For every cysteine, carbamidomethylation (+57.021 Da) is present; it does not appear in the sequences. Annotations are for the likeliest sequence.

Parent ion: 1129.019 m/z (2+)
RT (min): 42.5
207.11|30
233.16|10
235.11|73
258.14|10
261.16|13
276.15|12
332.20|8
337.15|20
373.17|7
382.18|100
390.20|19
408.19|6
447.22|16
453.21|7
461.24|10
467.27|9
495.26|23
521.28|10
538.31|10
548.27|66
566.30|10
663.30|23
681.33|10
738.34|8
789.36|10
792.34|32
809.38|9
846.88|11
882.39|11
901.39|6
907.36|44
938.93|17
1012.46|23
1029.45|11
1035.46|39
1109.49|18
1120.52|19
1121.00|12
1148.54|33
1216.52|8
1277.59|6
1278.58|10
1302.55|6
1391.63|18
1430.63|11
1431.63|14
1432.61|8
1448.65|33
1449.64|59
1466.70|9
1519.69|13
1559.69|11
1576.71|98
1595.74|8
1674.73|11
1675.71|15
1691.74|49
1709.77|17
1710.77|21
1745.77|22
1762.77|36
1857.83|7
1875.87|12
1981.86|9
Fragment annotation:
a2 207.11
internal-FL-CO 233.16
b2 235.11
y2-H2O 258.14
internal-FL 261.16
y2 276.15
internal-FLA 332.20
y3-NH3 373.17
b3 382.18
y3 390.20
internal-FLAD 447.22
y4 461.24
a4 467.27
b4 495.26
a5 538.31
y5 548.27
b5 566.30
y6 663.30
b6 681.33
b7 738.34
b15-NH3++ 789.36
y7 792.34
b8 809.38
b16-NH3++ 846.88
y8 907.36
y9 1035.46
b11 1109.49
y10 1148.54
y11 1277.59
y12 1391.63
y13-H2O 1430.63
y13-NH3 1431.63
y13 1448.65
y14 1519.69
y15-NH3 1559.69
y15 1576.71
y16-NH3 1674.73
y16 1691.74
b16 1709.77
b16 M+1 1710.77
y17-NH3 1745.77
y17 1762.77
y18-H2O 1857.83
y18 1875.87
b19 1981.86
Top candidate: AYFLADGAGNELKDEDSANEK
Conf.: firm, 99%
Other contenders: -
PTMs: none; Formula: C96H145N25O38; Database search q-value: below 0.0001; From protein: NmrA-like domain-containing protein (SMACR_07474, A0A8S8ZJ84); Residues: 268-288; Residues the ladder does not order: A1-Y2, E20-K21

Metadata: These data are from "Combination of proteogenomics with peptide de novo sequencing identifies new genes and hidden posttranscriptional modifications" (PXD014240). This sample is of Sordaria macrospora origin. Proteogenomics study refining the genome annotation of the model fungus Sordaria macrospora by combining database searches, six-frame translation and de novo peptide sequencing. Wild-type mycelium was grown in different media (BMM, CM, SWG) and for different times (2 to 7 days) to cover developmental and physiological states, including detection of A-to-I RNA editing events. Experimental condition: strain: R19027 (wild type); genotype: wild type; genome: PRJNA391581; material: mycelium; time: 7 days; medium: BMM liquid medium; method: trypsin digestion, pH 8. Proteins were subjected to digestion with trypsin.